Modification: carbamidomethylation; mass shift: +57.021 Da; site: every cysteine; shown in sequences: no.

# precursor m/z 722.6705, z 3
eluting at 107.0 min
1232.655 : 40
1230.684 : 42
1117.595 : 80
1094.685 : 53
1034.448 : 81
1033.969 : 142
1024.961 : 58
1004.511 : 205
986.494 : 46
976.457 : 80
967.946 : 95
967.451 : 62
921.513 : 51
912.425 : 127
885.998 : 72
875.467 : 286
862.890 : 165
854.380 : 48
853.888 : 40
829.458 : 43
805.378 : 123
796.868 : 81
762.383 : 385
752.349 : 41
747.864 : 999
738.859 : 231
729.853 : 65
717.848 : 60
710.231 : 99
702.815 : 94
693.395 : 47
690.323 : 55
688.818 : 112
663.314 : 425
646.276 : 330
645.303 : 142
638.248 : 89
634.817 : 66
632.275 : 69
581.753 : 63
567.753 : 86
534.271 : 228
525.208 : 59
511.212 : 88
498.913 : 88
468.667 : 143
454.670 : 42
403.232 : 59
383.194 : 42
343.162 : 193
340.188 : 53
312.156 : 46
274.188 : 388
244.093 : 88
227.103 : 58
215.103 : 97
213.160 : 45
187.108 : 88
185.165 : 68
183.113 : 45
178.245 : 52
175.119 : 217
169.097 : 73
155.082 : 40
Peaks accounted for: y1 +R = 175.119 | y2 +V = 274.188 | y3 +E = 403.232 | y4 +M = 534.271 | y5 +E = 663.314 | y6 +V = 762.383 | y7 +L = 875.467 | y8 +E = 1004.511 | y9 +L = 1117.595 | y10 +L = 1230.684 | y13^2 +D[Cation:Ca]PE = 805.378 | y14^2 +D = 862.890 | y15^2 +V = 912.425 | y16^2 +Q = 976.457 | y17^2 +D = 1033.969 | b2 +VD = 215.103 | b3 +Q = 343.162 | b6 +VDD[Cation:Ca] = 710.231 | y5-18 = 645.303 | y8-18 = 986.494 | y13-17^2 = 796.868 | y14-18^2 = 853.888 | y14-17^2 = 854.380 | y16-18^2 = 967.451 | y16-17^2 = 967.946 | y17-18^2 = 1024.961 | a2 = 187.108 | int(LV-28) = 185.165 | int(LV) = 213.160 | int(PE) = 227.103 | int(DQ) = 244.093 | int(PEL) = 340.188
Likeliest peptide: VDQVDDPELLELVEMEVR and a calcium ion in place of two protons (+37.947 Da), position not fixed by the fragments
Reliability: 90%

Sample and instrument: The sample derives from Moorella thermoacetica ATCC 39073. Proteins extracted with 1% SDS and 8 M urea, sonicated, trypsin digested, C18 spin column cleanup; EASY-nano-LC 1200 coupled to Orbitrap Fusion Lumos, DDA, label-free. Recorded for this sample: strain: ATCC 39073. The peptides come from proteins digested with trypsin. Mass spectrometer: Orbitrap Fusion Lumos. Fragmentation method: HCD.